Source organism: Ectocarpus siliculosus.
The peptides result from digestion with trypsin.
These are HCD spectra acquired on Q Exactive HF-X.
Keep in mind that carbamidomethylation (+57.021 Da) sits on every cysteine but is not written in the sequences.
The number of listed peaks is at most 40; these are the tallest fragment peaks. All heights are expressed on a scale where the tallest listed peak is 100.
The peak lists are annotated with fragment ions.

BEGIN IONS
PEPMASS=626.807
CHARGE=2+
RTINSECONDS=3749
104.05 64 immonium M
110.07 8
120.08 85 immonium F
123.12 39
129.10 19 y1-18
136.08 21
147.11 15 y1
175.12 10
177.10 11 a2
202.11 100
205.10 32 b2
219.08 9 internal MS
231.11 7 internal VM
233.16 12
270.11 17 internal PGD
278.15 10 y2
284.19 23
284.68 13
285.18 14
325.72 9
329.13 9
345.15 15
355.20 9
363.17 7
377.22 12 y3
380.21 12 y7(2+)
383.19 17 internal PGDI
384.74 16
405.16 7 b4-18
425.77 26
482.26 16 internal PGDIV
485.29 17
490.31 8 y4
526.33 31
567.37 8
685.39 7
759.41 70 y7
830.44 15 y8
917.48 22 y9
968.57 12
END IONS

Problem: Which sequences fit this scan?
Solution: FGMSAPGDIVMK
P(correct): 99%

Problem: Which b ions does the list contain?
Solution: b2.

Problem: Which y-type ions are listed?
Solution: y1, y2, y3, y4, y7, y8 and y9.

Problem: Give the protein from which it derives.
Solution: transketolase (Esi_0002_0327, D7FQF5), residues 701 to 712.